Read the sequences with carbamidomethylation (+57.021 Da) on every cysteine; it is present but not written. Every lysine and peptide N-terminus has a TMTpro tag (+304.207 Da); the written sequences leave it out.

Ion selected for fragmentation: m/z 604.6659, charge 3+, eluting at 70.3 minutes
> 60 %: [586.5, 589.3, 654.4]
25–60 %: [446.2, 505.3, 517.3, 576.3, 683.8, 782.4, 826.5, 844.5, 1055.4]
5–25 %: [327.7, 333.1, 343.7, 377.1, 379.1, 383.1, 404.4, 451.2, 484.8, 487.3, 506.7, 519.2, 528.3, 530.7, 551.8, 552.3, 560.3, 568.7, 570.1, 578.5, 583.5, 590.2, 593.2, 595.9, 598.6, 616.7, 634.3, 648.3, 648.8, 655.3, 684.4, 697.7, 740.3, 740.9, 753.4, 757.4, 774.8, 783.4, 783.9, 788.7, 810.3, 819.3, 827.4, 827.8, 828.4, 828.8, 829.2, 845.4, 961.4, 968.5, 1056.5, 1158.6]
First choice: IGNPASWQHALSAR, 99%
PTMs: only the fixed ones
Molecular formula: C74[13C]7H127N23[15N]2O22
Monoisotopic mass: 1810.9763 Da
Protein match: Threonine synthase (KY5_5473, A0A291QFK9)
Position in protein: 244-257
Measured neutral mass: 1810.976 Da
Order taken from the database: G2-N3, P4-A5
Fragment ions: 327.7: y6(2+), 333.1: y3, 446.2: y4, 484.8: y8(2+), 517.3: y5, 528.3: y9(2+), 589.3: b3, 590.2: b3 13C, 598.6: precursor-H2O(3+), 648.3: b9(2+), 654.4: y6, 655.3: y6 13C, 683.8: b10(2+), 697.7: y13(2+), 740.3: b11(2+) or b5-NH3, 757.4: b5, 774.8: b12-H2O(2+), 782.4: y7, 783.4: y7 13C, 783.9: b12(2+), 810.3: b13-H2O(2+), 819.3: b13(2+), 826.5: b6-H2O, 827.4: b6-H2O 13C, 844.5: b6, 845.4: b6 13C, 968.5: y8, 1055.4: y9, 1056.5: y9 13C, 1158.6: b8

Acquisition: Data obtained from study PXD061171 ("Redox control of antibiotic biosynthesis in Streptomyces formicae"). Organism of origin: Streptomyces formicae. Sample details: material: whole-cell biomass; medium: SFM agar; time: 5 days growth. Protein cleavage by trypsin. Note that the data were acquired on Orbitrap Eclipse with CID fragmentation. The fragment scans are low resolution (about ±0.5 m/z).